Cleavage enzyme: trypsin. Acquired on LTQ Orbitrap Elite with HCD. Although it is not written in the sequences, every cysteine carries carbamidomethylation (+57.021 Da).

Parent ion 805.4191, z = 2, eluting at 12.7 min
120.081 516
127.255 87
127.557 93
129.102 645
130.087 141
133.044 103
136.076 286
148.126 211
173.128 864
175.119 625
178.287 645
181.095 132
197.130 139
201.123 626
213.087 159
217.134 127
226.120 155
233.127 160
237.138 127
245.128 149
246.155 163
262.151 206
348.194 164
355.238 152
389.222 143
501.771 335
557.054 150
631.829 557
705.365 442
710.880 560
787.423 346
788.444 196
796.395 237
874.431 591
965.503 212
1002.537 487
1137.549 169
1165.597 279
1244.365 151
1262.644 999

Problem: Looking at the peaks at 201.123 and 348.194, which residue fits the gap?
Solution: The gap amounts to 147.071; the matching residue is phenylalanine (F) at residue mass 147.068.

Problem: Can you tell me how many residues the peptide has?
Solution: Residues: 13.

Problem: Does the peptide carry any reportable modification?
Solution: No, none.

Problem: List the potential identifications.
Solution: TVFPYKQENQISR
Probability: 99%

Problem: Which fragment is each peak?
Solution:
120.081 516 imm F
127.255 87 none
127.557 93 none
129.102 645 none
130.087 141 none
133.044 103 none
136.076 286 imm Y
148.126 211 none
173.128 864 a2+
175.119 625 y1+
178.287 645 none
181.095 132 none
197.130 139 none
201.123 626 b2+
213.087 159 none
217.134 127 none
226.120 155 none
233.127 160 none
237.138 127 none
245.128 149 y2-NH3+
246.155 163 none
262.151 206 y2+
348.194 164 b3+
355.238 152 none
389.222 143 int(PYK)
501.771 335 y8++
557.054 150 none
631.829 557 y10++
705.365 442 y11++
710.880 560 none
787.423 346 none
788.444 196 none
796.395 237 none
874.431 591 y7+
965.503 212 none
1002.537 487 y8+
1137.549 169 none
1165.597 279 y9+
1244.365 151 none
1262.644 999 y10+